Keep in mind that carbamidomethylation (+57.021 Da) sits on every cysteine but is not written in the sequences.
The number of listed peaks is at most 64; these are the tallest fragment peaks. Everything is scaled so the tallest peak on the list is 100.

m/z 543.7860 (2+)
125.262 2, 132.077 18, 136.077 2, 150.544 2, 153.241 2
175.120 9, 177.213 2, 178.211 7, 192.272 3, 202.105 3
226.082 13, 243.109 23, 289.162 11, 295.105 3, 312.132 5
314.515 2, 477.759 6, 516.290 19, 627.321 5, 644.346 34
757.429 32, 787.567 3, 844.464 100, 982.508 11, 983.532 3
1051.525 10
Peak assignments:
| m/z | ion |
|---|---|
| 844.464 | y7 |
| 644.346 | y5 |
| 757.429 | y6 |
| 243.109 | b2 |
| 516.290 | y4 |
| 226.082 | b2-NH3 |
| 289.162 | y2 |
| 175.120 | y1 |
| 477.759 | y8-H2O++ |
| 312.132 | b3-H2O |
| 627.321 | y5-NH3 |
Proposed sequence: NQSLQNINR
Chance of being right: 0.99
Theoretical neutral mass: 1085.5578 Da
Mass error: -0.3 ppm
Cleavages seen: 6 of 8
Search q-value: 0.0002
Observed mass: 1085.557 Da
Order taken from the database: N1-Q2, N6-I7

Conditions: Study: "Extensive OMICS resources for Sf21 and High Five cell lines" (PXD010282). The study covers Spodoptera frugiperda and Trichoplusia ni. The sample: strain: High Five; material: cells; extract: tryptic peptides, high pH reversed-phase prefractionated; method: MaxQuant Andromeda peak list, HCD FTMS. Digestion protease: trypsin. Fragments with a clear isotope pattern were recalculated as singly charged ions.